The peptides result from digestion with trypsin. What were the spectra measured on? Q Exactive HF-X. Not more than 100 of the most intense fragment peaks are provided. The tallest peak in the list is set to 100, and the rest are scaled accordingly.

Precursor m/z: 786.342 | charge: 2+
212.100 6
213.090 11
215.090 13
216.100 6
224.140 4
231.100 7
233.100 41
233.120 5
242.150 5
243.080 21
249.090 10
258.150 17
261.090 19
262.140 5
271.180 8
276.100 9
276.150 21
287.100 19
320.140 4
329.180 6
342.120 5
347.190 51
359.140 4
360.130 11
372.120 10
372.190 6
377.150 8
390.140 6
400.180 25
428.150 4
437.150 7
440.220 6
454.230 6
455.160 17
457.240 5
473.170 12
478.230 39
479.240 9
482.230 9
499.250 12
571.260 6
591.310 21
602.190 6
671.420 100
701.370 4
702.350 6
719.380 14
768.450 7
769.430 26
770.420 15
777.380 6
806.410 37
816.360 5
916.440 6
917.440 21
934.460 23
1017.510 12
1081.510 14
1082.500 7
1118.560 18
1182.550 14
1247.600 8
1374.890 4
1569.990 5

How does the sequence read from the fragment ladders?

The neutral mass of the precursor (m/z 786.342, 2+) is 1570.669 Da.

The y series is read from the C-terminus and starts from water plus a proton (19.018):
y2 276.150: +257.132 = tentatively A + W, or E + K, or R + T, order unknown
y3 347.190: +71.040 = A
y4 478.230: +131.040 = M
y5 591.310: +113.080 = L/I
y6 719.380: +128.070 = Q
y7 806.410: +87.030 = S
y8 934.460: +128.050 = Q
y9 1081.510: +147.050 = M(+15.99)
y10 1182.550: +101.040 = T
Remainder from the last y ion to MH+: 389.13 = an open gap

The b-ion series, read from the N-terminus, with a start of 1.007 (one proton):
b2 261.090: +260.083 = tentatively E + M, order unknown
b3 390.140: +129.050 = E

From these steps alone: (260.083 Da)ETM[Oxidation]QSQLMA(257.132 Da). Any L could be I.

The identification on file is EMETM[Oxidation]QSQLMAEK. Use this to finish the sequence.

The gap of 260.083 is EM, calculated 260.083.
The gap of 257.132 is EK, calculated 257.138.
Whole peptide: calculated 1570.668 Da, measured 1570.669.

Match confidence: 0.99
Peak annotations: y2 (276.150), y3 (347.190), y4 (478.230), y5 (591.310), y6 (719.380), y7 (806.410), y8 (934.460), y9 (1081.510), y10 (1182.550), b2 (261.090), b3 (390.140), y2-H2O (258.150), y3-H2O (329.180), y6-H2O (701.370), y6-NH3 (702.350), y8-H2O (916.440), y8-NH3 (917.440), y11-CH4SO (1247.600), b2-H2O (243.080), b3-H2O (372.120), b4-H2O (473.170), a2 (233.100), QL internal (242.150), TM[Oxidation] internal (249.090), M[Oxidation]Q internal (276.100), TM[Oxidation]Q-H2O internal (359.140), TM[Oxidation]Q internal (377.150), QSQL internal (457.240)